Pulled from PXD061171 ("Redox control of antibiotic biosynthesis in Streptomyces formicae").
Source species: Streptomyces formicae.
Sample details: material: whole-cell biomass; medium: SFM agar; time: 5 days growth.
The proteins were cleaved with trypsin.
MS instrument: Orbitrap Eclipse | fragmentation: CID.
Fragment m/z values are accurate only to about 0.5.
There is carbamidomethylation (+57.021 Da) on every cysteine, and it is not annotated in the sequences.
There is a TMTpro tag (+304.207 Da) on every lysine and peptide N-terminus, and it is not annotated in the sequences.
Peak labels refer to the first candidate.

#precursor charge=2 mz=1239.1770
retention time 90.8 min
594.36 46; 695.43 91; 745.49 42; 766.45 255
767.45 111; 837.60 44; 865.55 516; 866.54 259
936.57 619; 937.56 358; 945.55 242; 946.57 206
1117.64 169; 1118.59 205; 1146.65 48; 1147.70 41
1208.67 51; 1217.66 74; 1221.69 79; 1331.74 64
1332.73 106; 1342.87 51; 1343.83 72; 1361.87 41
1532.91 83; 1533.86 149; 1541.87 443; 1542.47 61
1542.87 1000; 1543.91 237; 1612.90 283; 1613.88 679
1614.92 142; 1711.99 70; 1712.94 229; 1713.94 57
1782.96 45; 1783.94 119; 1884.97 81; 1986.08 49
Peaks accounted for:
745.49 → y(7)+
945.55 → y(9)+ +AE
1117.64 → y(11)+ +GD
1331.74 → y(13)+ +TI
1541.87 → y(15)+ +PL
1612.90 → y(16)+ +A
1711.99 → y(17)+ +V
1782.96 → y(18)+ +A
594.36 → b(3)+ +STT
695.43 → b(4)+ +T
766.45 → b(5)+ +A
865.55 → b(6)+ +V
936.57 → b(7)+ +A
1146.65 → b(9)+ +PL
1532.91 → b(13)+
1342.87 → b(11)-H2O+
1343.83 → b(11)-NH3+
837.60 → a(6)+
1118.59 → a(9)+
767.45 → b(5)+ M+1
866.54 → b(6)+ M+1
937.56 → b(7)+ M+1
1147.70 → b(9)+ M+1
Ranking:
1) STTTAVAPLTIGDAETLVDAAR, 0.90
Modifications: only the fixed ones
Share of listed intensity explained: 55%
Bond coverage: 9 of 21
Source protein: PduO (KY5_4025c, A0A291QC52)
Location: 2-23
Protein's organism: Streptomyces formicae
Measured neutral mass: 2476.339 Da